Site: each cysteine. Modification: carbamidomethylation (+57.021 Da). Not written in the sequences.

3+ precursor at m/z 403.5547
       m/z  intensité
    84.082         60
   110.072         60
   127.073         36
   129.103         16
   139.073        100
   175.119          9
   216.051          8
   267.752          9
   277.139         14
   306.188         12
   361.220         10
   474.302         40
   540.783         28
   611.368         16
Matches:
1) KGSTSHHLVSR (high, 99%)
PTMs: none
Precursor error: +0.1 ppm
Matched intensity: 56%
Cleavages seen: 5 of 10
Taxon: Homo sapiens
Precursor neutral mass: 1207.642 Da
Specificity: one end was not made by the enzyme
Residues the ladder does not order: G2-H6, V9-S10
Peak annotations: imm. H (110.072) | imm. K-17 (84.082) | y4 (474.302) | y10(2+) (540.783) | y5 (611.368) | y5(2+) (306.188) | y3 (361.220) | y1 (175.119)

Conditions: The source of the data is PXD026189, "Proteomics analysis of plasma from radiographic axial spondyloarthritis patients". The origin of the sample is Homo sapiens. Plasma proteomics of biologic-naive axial spondyloarthritis patients before and during treatment with the TNF inhibitor adalimumab, sampled at baseline, day 3-5, week 2 and week 14. Patients were classified as responders or non-responders by ASAS20 at week 14 to find markers of treatment effect and response. Sample details: material: depleted plasma; treatment: adalimumab; clinical group: axial spondyloarthritis, non-responder. The peptides result from digestion with trypsin. These spectra were measured on Q Exactive HF.